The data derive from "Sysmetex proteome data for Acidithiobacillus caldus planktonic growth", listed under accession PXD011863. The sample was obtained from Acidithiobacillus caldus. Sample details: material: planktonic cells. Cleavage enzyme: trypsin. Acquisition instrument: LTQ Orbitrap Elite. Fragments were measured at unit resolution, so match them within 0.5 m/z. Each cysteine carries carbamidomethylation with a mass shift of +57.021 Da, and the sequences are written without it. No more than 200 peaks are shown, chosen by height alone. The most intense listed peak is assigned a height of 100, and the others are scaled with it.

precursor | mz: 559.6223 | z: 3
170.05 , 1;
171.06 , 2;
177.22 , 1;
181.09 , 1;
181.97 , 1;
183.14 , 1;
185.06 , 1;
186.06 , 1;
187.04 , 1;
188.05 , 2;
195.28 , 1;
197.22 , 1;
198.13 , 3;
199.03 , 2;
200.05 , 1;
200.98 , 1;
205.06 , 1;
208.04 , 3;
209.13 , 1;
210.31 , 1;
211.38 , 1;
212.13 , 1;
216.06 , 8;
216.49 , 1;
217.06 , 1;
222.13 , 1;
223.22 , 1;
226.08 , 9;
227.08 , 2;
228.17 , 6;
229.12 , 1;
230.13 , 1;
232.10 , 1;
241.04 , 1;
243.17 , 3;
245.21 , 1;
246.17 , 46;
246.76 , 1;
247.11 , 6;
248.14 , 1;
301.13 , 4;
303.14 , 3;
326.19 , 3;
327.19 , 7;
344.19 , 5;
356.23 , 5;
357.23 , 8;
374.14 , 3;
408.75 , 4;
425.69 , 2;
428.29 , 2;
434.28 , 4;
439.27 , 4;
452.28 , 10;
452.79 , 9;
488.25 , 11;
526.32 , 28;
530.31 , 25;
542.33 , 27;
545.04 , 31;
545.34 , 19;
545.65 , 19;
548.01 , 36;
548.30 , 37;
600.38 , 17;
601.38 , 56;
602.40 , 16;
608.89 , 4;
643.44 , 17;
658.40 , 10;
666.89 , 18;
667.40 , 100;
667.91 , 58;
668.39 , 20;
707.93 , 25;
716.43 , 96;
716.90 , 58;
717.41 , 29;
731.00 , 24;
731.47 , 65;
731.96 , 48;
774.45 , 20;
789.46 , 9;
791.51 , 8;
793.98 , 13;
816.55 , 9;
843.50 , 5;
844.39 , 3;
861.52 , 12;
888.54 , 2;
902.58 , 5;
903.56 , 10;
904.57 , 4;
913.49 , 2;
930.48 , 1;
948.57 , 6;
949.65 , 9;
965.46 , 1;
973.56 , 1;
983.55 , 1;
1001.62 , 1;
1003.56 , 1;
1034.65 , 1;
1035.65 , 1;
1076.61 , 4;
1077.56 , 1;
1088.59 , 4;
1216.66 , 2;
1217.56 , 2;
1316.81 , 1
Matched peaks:
| m/z | ion |
|---|---|
| 198.13 | b2-H2O |
| 216.06 | b2 |
| 228.17 | y2-H2O |
| 246.17 | y2 |
| 326.19 | b3-H2O |
| 327.19 | b3-NH3 |
| 344.19 | b3 |
| 357.23 | y3-H2O |
| 408.75 | y7++ |
| 452.28 | y8++ |
| 488.25 | y13+++ |
| 526.32 | y14+++ |
| 530.31 | b5 |
| 601.38 | y5 |
| 602.40 | y5 iso1 |
| 643.44 | b6 |
| 658.40 | y12-H2O++ |
| 667.40 | y12++ |
| 716.43 | b13++ |
| 731.47 | y13++ |
| 774.45 | b7 |
| 816.55 | y7 |
| 843.50 | b8-H2O |
| 844.39 | b8-H2O iso1 |
| 861.52 | b8 |
| 903.56 | y8 |
| 904.57 | y8 iso1 |
| 948.57 | b9 |
| 1076.61 | b10 |
| 1077.56 | b10 iso1 |
Call: TNKGELMSSKPQ[Deamidated]EVK (95%)
Modified residues: deamidation on Q12
Molecular formula: C70H121N19O26S
Precursor error: -0.0 ppm
Explained intensity: 49%
Backbone bonds with an ion: 10 of 14
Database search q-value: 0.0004
Order taken from the database: G4-E5, P11-E13, V14-K15